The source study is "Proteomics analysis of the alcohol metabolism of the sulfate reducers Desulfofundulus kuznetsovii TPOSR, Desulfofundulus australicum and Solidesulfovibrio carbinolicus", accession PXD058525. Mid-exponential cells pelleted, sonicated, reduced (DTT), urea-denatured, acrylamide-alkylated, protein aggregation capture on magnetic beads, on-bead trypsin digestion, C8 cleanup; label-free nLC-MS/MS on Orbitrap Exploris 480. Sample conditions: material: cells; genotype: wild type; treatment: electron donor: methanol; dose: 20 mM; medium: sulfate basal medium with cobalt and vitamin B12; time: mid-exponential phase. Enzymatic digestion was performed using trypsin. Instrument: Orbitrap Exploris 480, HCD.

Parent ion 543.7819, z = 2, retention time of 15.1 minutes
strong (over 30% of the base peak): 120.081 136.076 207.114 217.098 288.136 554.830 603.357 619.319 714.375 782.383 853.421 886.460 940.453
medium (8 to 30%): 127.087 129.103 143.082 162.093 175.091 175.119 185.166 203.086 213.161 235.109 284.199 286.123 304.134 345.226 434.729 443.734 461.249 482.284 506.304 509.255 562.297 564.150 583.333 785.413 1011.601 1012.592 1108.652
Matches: no peptide assigned
Neutral mass: 1085.549 Da